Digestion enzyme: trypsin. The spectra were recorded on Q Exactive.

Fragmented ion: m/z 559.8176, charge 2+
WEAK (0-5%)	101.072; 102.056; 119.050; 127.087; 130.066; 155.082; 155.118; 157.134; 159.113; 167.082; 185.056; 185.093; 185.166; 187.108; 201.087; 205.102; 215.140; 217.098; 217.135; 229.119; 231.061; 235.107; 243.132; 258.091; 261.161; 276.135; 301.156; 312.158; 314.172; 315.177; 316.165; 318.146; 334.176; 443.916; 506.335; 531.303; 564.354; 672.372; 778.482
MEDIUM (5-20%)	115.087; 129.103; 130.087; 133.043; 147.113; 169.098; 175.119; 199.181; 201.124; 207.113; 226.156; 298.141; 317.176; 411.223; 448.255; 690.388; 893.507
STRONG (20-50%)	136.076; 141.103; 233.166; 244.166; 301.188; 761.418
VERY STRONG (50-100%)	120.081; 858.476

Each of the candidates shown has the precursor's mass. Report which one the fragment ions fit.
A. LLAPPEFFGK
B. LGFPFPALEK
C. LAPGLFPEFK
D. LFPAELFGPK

D, which is LFPAELFGPK. For the b and y ions, the match counts are 1 for A, 1 for B, 2 for C and 8 for D.

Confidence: firm, 99%
Peaks accounted for: y1 = 147.113 | y2 = 244.166 | y3 = 301.188 | y4 = 448.255 | y6 = 690.388 | y7 = 761.418 | y8 = 858.476 | b2 = 261.161 | y1-H2O = 129.103 | y1-NH3 = 130.087 | y2-H2O = 226.156 | y6-H2O = 672.372 | a2 = 233.166 | int(GP-CO) = 127.087 | int(PA-CO) = 141.103 | int(GP) = 155.082 | int(PA) = 169.098 | int(AE) = 201.087 | int(PAE) = 298.141 | int(AEL) = 314.172 | int(FPA) = 316.165 | int(PAEL) = 411.223 | immonium E = 102.056 | immonium F = 120.081